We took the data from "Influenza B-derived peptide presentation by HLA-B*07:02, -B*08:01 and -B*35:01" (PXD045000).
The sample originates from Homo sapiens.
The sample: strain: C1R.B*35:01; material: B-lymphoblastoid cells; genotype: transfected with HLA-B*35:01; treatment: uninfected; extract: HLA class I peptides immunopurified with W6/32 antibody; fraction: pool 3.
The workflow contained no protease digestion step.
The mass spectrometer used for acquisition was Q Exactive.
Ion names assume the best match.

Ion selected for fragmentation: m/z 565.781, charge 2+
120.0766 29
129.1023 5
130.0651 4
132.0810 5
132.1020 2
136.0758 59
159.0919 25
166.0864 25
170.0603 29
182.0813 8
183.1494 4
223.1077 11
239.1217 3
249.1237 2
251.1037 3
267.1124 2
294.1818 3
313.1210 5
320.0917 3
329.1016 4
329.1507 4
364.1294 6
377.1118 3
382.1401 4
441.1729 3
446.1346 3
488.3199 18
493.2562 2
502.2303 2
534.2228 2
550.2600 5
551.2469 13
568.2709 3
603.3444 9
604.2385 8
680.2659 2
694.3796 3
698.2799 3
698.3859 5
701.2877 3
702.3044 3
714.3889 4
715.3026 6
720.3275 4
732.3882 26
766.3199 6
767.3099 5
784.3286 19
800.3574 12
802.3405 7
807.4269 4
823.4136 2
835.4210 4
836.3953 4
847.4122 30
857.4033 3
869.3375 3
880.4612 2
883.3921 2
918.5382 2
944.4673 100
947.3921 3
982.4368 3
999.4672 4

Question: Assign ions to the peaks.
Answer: y1 132.1020 | y4 488.3199 | y5 603.3444 | y6 732.3882 | y7 847.4122 | y8 944.4673 | b7-NH3 869.3375 | b8-NH3 982.4368 | imm W 159.0919

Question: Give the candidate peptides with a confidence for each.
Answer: WPDEDSRLL (99%)

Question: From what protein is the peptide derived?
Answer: Equilibrative nucleoside transporter 2 (SLC29A2, Q14542), residues 353 to 361.

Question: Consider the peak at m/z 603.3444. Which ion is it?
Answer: m/z 603.3444, ion y5, the last 5 residues (DSRLL), charge 1+.

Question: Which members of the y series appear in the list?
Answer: y1, y4, y5, y6, y7 and y8.